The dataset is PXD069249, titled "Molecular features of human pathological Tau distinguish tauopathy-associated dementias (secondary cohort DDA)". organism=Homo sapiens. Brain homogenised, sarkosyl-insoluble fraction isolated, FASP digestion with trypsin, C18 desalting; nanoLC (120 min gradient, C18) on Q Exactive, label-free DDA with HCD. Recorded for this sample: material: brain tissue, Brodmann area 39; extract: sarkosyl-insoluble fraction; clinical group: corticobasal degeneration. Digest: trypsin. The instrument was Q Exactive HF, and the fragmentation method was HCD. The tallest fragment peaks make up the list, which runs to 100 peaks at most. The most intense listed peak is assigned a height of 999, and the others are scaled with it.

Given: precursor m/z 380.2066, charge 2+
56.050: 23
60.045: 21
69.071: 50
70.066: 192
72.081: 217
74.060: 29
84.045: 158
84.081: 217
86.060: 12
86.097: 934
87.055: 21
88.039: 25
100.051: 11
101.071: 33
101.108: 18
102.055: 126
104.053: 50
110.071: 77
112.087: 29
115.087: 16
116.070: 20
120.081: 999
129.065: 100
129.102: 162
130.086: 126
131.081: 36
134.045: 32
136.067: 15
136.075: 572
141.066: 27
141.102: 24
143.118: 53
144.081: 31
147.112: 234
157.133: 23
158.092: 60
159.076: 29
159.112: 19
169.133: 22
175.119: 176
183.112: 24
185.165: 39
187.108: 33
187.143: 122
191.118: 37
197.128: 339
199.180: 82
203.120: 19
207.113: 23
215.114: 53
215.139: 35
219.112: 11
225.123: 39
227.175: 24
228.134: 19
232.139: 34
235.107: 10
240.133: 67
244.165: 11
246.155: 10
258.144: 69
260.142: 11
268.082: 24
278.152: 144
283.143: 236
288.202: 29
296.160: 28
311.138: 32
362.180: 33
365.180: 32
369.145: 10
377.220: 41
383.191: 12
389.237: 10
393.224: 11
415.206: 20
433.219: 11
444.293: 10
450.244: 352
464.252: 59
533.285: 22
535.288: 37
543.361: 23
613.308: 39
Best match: [Gln->pyro-Glu]-QIASVMK [high]
Modifications: cyclisation to pyroglutamate on the N-terminus | Monoisotopic mass: 758.3997 Da | Explained intensity: 42% | Bond coverage: 5 of 6 | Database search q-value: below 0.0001 | Protein match: Aspartate aminotransferase, cytoplasmic (GOT1, P17174) | Protein positions: 208-214 | Taxon: Homo sapiens | Stretches of unproven order: Q1-I2
Assigned peaks: imm. S (60.045), imm. V (72.081), a1 (84.045), imm. K-NH3 (84.081), imm. L/I (86.097), imm. Q (101.071), imm. K (101.108), imm. M (104.053), y1-H2O (129.102), y1-NH3 (130.086), y1 (147.112), a2 (197.128), b2-H2O (207.113), b2 (225.123), int ASV-H2O (240.133), int ASV (258.144), y2-H2O (260.142), y2 (278.152), b3 (296.160), b4-H2O (365.180), y3 (377.220), b4 (383.191), y4 (464.252), y5 (535.288)